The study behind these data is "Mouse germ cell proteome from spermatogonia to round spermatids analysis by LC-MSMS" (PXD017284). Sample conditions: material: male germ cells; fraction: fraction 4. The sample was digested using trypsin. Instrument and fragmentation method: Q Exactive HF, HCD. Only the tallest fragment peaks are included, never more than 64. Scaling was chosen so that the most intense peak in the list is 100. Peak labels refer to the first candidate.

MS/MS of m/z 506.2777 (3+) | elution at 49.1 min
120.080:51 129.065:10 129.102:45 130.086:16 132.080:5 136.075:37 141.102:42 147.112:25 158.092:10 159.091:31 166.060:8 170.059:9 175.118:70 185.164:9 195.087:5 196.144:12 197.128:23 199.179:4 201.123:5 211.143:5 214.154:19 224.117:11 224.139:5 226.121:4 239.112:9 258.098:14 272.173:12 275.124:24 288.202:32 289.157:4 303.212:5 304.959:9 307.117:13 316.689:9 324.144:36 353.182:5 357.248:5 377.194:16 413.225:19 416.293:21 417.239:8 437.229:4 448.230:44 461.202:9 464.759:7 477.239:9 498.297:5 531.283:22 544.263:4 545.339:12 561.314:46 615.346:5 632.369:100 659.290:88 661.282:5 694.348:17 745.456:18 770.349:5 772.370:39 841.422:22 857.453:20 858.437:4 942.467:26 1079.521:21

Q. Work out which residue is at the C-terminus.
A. Residue: arginine (R).

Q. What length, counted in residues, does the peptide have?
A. 12 amino acid residues.

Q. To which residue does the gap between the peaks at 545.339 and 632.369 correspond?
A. The difference is 87.030, which corresponds to serine (S), residue mass 87.032.

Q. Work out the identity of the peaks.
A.
632.369 → y5+
659.290 → b5+
175.118 → y1+
772.370 → b6+
416.293 → y3+
413.225 → b3+
745.456 → y6+
545.339 → y4+
158.092 → y1-NH3+
316.689 → y5++
615.346 → y5-NH3+
303.212 → y2+
544.263 → b4+

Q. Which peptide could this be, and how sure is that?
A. RQQMDLISELKR (0.99)

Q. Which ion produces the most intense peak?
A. The signal at m/z 632.369 is annotated y5+: the last 5 residues (SELKR), charge 1+.

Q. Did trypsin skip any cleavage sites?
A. Cleavage was missed after R1 and K11, for a total of 2.